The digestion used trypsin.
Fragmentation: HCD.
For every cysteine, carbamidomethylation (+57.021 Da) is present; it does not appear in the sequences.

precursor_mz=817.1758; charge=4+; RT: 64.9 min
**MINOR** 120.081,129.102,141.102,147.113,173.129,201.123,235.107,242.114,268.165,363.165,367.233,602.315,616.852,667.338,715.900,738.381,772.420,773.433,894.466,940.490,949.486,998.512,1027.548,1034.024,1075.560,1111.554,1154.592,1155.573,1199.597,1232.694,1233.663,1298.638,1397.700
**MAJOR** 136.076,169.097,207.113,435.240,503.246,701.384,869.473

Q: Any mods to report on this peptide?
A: No, nothing to report.

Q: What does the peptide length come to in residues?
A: Residue count: 31.

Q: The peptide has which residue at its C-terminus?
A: It is lysine (K).

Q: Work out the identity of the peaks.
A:
147.113,y1
503.246,y5
602.315,y6
701.384,y7
772.420,y8
869.473,y9
435.240,y9(2+)
1027.548,y11
235.107,b2
363.165,b3
1298.638,b11
1397.700,b12
998.512,b17(2+)
1034.024,b18(2+)
129.102,y1-18
1075.560,b19-18(2+)
1111.554,b20-17(2+)
1154.592,b21-18(2+)
207.113,a2
141.102,int AP-28
169.097,int AP
242.114,int PSG
268.165,int PAV
367.233,int PAVV
120.081,imm. F
136.076,imm. Y

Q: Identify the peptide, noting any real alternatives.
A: AYQGFLEFKDVVEKNQVATASAPAVVPSGDK (0.99)

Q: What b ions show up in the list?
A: b2, b3, b11, b12, b17 and b18.

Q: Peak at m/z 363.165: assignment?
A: What appears at m/z 363.165 is b3, namely the first 3 residues (AYQ), charge 1+.

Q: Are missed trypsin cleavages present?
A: After K9 and K14; 2 in total.